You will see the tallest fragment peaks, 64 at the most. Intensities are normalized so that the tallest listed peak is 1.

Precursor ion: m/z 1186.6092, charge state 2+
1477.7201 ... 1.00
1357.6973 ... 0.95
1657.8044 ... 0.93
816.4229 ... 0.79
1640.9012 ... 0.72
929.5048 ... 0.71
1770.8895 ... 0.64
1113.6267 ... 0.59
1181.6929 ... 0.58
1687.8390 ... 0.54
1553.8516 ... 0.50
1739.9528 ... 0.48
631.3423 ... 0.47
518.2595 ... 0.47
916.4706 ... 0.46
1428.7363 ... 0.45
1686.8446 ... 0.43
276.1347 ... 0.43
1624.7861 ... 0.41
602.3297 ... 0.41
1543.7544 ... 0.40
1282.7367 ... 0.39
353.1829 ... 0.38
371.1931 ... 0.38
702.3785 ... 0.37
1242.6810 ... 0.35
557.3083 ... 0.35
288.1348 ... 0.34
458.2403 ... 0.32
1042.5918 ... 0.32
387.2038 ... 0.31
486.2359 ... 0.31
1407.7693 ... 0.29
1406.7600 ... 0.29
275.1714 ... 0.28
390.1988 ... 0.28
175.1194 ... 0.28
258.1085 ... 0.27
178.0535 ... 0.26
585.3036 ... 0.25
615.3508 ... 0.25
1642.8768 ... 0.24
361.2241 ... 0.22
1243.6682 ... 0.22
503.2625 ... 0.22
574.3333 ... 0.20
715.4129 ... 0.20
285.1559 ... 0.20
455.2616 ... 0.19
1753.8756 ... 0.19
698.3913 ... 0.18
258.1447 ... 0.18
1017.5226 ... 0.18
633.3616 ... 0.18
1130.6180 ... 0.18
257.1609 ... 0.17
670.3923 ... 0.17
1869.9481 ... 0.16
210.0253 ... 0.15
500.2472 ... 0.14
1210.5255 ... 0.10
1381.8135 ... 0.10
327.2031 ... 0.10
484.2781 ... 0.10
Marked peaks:
m/z 275.1714: y(2)
m/z 390.1988: y(3)
m/z 518.2595: y(4)
m/z 631.3423: y(5)
m/z 702.3785: y(6)
m/z 816.4229: y(7)
m/z 929.5048: y(8)
m/z 1042.5918: y(9)
m/z 1113.6267: y(10)
m/z 1242.6810: y(11)
m/z 1357.6973: y(12)
m/z 1428.7363: y(13)
m/z 1543.7544: y(14)
m/z 1657.8044: y(15)
m/z 1770.8895: y(16)
m/z 1869.9481: y(17)
m/z 276.1347: b(3)
m/z 503.2625: b(5)
m/z 602.3297: b(6)
m/z 715.4129: b(7)
m/z 257.1609: y(2)-H2O
m/z 258.1447: y(2)-NH3
m/z 500.2472: y(4)-H2O
m/z 1753.8756: y(16)-NH3
m/z 486.2359: b(5)-NH3
m/z 585.3036: b(6)-NH3
m/z 698.3913: b(7)-NH3
m/z 574.3333: a(6)
m/z 285.1559: int GLN
m/z 327.2031: int LNV
Proposed peptides:
  FAGLNVLNDAN(deam)EAIINALQDQK (prob. 0.98)
PTMs: deamidation on N11; Formula: C103H166N28O36; Backbone bonds with an ion: 17 of 21; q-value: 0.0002; Protein match: Isoleucine--tRNA ligase (ileS, P73505); Protein positions: 378-399; Species: Synechocystis sp.; Neutral mass: 2371.204 Da; Residues the ladder does not order: F1-G3, L4-N5, Q21-K22

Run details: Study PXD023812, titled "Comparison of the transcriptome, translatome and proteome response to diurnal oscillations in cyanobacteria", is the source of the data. The sample was prepared from Synechocystis sp. PCC 6803 substr. GT-I. Conditions of this sample: strain: PCC 6803 substrain GT-I; material: cells; medium: BG-11; setting: turbidostat photobioreactor, artificial day-night light regime, 7% CO2. Cleaved with trypsin. Which instrument and fragmentation? Q Exactive HF and HCD.